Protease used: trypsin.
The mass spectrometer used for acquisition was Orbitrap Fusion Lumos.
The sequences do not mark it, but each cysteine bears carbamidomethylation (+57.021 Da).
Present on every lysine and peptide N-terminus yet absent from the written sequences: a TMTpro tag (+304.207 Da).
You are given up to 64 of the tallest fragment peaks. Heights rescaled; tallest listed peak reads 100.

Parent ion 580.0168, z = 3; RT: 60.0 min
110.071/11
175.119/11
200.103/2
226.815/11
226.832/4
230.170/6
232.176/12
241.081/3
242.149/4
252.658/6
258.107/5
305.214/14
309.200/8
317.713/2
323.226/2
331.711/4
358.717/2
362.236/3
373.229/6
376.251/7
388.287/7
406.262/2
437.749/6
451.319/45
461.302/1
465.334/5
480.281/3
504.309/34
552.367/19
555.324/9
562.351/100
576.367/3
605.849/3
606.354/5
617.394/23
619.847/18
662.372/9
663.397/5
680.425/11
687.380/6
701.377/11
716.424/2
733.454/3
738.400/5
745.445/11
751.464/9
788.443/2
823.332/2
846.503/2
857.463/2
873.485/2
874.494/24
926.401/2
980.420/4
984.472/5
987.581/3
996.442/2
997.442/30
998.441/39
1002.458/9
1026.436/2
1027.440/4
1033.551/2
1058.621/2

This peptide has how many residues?
10 residues long.

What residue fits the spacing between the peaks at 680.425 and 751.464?
The interval measures 71.039 and matches alanine (A), residue mass 71.037.

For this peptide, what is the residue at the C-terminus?
Lysine, i.e. K.

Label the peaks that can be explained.
| m/z | ion |
|---|---|
| 451.319 | y(1) +K |
| 552.367 | y(2) +T |
| 680.425 | y(3) +Q |
| 751.464 | y(4) +A |
| 376.251 | b(1) +A |
| 504.309 | b(2) +Q |
| 617.394 | b(3) +L |
| 745.445 | b(4) +Q |
| 874.494 | b(5) +E |
| 987.581 | b(6) +I |
| 1058.621 | b(7) +A |
| 663.397 | y(3)-NH3 |
| 331.711 | y(3)-H2O++ |
| 733.454 | y(4)-H2O |
| 857.463 | b(5)-NH3 |
| 846.503 | a(5) |
| 305.214 | intact tag |

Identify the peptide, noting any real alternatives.
AQLQEIAQTK
Conf.: near certain, 99%

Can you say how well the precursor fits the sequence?
The theoretical m/z is 580.0167, which gives an error of +0.2 ppm.

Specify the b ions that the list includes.
b1, b2, b3, b4, b5, b6 and b7.